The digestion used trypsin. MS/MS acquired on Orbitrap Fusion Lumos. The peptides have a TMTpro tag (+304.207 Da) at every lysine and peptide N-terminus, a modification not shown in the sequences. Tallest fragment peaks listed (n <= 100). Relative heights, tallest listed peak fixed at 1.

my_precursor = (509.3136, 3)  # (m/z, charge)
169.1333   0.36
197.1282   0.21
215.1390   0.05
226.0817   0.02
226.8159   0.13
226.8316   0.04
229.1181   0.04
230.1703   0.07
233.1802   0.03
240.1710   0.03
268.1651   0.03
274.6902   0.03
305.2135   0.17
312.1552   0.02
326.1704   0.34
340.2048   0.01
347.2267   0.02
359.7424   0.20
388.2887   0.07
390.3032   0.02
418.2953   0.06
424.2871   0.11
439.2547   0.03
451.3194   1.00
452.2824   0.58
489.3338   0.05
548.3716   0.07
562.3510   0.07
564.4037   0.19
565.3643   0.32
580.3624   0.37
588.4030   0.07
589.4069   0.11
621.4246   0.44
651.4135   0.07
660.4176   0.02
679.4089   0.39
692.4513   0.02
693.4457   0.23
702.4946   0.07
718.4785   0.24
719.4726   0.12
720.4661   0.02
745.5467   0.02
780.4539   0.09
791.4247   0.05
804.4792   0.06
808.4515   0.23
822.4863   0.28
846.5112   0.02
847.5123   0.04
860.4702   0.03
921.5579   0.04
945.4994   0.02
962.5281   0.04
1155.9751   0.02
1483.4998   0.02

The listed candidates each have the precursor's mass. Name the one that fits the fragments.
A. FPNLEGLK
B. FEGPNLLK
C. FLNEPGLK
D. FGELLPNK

The peptide is FLNEPGLK (C). Ion matches (b and y): 5 for A, 4 for B, 11 for C and 3 for D.

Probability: 99%
Peak identities: y1 451.3194, y2 564.4037, y3 621.4246, y4 718.4785, y4^2+ 359.7424, y5 847.5123, b1 452.2824, b2 565.3643, b3 679.4089, b4 808.4515, b6 962.5281, b4-NH3 791.4247, b6-NH3 945.4994, a1 424.2871, a3 651.4135, a4 780.4539, internal PGL 268.1651, intact tag 305.2135